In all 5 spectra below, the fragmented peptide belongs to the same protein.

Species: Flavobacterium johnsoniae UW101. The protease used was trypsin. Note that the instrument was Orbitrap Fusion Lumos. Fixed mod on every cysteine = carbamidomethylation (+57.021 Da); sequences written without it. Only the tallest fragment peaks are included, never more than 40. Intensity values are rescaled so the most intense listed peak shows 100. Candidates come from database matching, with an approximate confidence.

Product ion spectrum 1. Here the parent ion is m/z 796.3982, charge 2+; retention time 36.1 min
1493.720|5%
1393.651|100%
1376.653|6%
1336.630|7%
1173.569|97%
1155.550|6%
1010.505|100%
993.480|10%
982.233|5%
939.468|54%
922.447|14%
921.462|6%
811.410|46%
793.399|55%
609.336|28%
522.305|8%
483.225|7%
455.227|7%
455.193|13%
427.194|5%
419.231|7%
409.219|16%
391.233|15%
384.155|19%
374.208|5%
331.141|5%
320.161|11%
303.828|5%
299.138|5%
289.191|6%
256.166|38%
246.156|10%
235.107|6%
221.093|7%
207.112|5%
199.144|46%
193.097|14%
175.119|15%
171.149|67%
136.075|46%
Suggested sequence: VVGYYAQW(+15.99)SIYAR - good, 90%
Matched peaks:
y1+ 175.119
y2+ 246.156
y3+ 409.219
y4+ 522.305
y5+ 609.336
y6+ 811.410
y7+ 939.468
y8+ 1010.505
y9+ 1173.569
y10+ 1336.630
y11+ 1393.651
b2+ 199.144
b3+ 256.166
b4+ 419.231
y6-H2O+ 793.399
y7-H2O+ 921.462
y7-NH3+ 922.447
y8-NH3+ 993.480
y9-H2O+ 1155.550
a2+ 171.149
a4+ 391.233
internal GY-CO 193.097
internal YA-CO 207.112
internal GY 221.093
internal YA 235.107
internal VGY 320.161
internal QW(+15.99) 331.141
internal GYY 384.155
internal GYYA 455.193
internal VGYY 483.225
imm Y 136.075

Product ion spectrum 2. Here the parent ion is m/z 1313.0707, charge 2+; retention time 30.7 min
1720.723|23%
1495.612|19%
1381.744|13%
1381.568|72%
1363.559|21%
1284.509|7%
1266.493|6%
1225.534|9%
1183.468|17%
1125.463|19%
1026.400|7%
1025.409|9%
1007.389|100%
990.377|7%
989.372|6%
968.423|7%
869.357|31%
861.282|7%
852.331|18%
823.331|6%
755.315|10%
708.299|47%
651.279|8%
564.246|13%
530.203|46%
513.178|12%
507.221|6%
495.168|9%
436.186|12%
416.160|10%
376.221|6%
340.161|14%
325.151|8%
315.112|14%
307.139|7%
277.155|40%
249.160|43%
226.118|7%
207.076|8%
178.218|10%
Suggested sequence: YIVPGCTNPQNPTGTW(+15.99)DGSGACEK - good, 90%
Matched peaks:
y3+ 436.186
y4+ 507.221
y5+ 564.246
y6+ 651.279
y7+ 708.299
y8+ 823.331
y9+ 1025.409
y11+ 1183.468
y12+ 1284.509
y13+ 1381.568
y14+ 1495.612
y16+ 1720.723
y21++ 1125.463
b2+ 277.155
b3+ 376.221
y9-H2O+ 1007.389
y13-H2O+ 1363.559
a2+ 249.160
internal PQ 226.118
internal PGC 315.112
internal NPQ 340.161
internal PGCT 416.160
internal PGCTN 530.203

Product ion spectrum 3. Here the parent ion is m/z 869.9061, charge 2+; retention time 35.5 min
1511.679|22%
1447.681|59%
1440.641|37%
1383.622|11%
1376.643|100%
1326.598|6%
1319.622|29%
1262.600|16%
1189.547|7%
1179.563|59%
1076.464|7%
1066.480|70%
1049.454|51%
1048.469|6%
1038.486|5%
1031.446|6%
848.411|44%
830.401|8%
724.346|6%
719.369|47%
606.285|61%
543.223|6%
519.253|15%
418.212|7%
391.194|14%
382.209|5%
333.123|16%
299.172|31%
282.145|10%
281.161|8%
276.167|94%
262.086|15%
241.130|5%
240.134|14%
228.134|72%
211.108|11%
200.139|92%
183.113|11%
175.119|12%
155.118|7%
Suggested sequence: NLAGGM(+15.99)IW(+31.99)ELSQDTR - good, 90%
Matched peaks:
y1+ 175.119
y2+ 276.167
y3+ 391.194
y4+ 519.253
y5+ 606.285
y6+ 719.369
y7+ 848.411
y8+ 1066.480
y9+ 1179.563
y10+ 1326.598
y11+ 1383.622
y12+ 1440.641
y13+ 1511.679
b2+ 228.134
b3+ 299.172
y7-H2O+ 830.401
y8-H2O+ 1048.469
y8-NH3+ 1049.454
y10-CH4SO+ 1262.600
y11-CH4SO+ 1319.622
y12-CH4SO+ 1376.643
y13-CH4SO+ 1447.681
b2-NH3+ 211.108
b3-H2O+ 281.161
b3-NH3+ 282.145
b6-NH3+ 543.223
a2+ 200.139
internal GGM(+15.99) 262.086
internal AGGM(+15.99) 333.123

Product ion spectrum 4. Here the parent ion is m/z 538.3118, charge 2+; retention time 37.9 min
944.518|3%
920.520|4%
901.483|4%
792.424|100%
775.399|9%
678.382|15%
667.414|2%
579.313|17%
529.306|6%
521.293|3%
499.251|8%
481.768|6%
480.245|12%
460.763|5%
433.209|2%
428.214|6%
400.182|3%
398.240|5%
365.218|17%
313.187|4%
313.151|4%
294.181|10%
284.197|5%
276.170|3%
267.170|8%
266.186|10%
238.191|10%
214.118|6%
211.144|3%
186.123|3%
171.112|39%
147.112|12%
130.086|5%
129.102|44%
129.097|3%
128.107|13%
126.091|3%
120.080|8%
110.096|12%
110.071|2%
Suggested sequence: (+42.01)-LKNVVDAFK - good, 85% / another sequence or form - speculative, 15%
Matched peaks:
y1+ 147.112
y2+ 294.181
y3+ 365.218
y4+ 480.245
y5+ 579.313
y6+ 678.382
y7+ 792.424
y8+ 920.520
y8++ 460.763
b2+ 284.197
b3+ 398.240
y1-H2O+ 129.102
y1-NH3+ 130.086
y2-H2O+ 276.170
y7-NH3+ 775.399
b2-H2O+ 266.186
b2-NH3+ 267.170
a1+ 128.107
precursor-H2O++ 529.306
internal NV-CO 186.123
internal NV 214.118
internal NVV 313.187
internal NVVD 428.214
internal VDAF 433.209
imm F 120.080

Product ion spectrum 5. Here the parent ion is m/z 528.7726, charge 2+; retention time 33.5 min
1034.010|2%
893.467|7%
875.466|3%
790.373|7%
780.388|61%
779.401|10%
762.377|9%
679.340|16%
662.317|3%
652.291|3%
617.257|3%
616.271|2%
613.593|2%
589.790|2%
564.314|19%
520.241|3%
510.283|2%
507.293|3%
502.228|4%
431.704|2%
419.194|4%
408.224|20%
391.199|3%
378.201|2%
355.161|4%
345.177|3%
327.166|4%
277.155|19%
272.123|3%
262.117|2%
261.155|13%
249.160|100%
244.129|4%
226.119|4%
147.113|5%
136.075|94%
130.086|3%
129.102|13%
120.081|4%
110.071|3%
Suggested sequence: YLTN(+0.98)GVFNK - firm, 99%
Matched peaks:
y1+ 147.113
y2+ 261.155
y3+ 408.224
y4+ 507.293
y5+ 564.314
y6+ 679.340
y7+ 780.388
y8+ 893.467
b2+ 277.155
b3+ 378.201
y1-H2O+ 129.102
y1-NH3+ 130.086
y2-NH3+ 244.129
y3-NH3+ 391.199
y6-NH3+ 662.317
y7-H2O+ 762.377
y8-H2O+ 875.466
a2+ 249.160
internal FN 262.117
internal N(+0.98)GV 272.123
internal N(+0.98)GVF 419.194
imm F 120.081
imm Y 136.075

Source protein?
Chitinase ChiA (chiA, A5FB63).